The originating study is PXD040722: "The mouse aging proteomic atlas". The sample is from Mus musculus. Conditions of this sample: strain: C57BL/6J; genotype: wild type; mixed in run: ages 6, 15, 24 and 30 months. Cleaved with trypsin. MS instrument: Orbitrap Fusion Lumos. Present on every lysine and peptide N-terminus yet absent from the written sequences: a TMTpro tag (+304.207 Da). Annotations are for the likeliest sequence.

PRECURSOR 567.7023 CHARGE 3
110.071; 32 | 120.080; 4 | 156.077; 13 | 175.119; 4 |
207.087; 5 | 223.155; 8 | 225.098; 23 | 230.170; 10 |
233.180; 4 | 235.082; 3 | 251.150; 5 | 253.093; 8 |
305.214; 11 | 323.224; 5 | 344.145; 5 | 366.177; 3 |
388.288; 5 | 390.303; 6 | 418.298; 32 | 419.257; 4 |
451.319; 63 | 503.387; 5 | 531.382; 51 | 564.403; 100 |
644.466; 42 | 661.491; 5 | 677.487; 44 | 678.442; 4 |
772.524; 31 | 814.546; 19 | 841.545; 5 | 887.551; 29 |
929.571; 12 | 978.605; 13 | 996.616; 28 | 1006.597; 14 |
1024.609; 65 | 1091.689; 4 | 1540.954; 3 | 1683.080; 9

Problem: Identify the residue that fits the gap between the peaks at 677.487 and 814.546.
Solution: The spacing comes out at 137.059. That corresponds to histidine (H), residue mass 137.059.

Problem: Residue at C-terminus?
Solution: Lysine, written K.

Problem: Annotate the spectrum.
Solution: y1 (451.319); y2 (564.403); y3 (677.487); y4 (814.546); y5 (929.571); b1 (418.298); b2 (531.382); b3 (644.466); b4 (772.524); b5 (887.551); b6 (1024.609); b6-H2O (1006.597); a1 (390.303); a2 (503.387); a6 (996.616); int(HI-CO) (223.155); int(N[Deamidated]H-CO) (225.098); int(HI) (251.150); int(N[Deamidated]H) (253.093); int(N[Deamidated]HI) (366.177); immonium H (110.071); whole tag (305.214)

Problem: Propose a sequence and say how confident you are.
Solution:
  LILQN[Deamidated]HILK 99%

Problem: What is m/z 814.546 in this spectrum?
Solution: The identity of the m/z 814.546 peak is y4: the last 4 residues (HILK), charge 1+.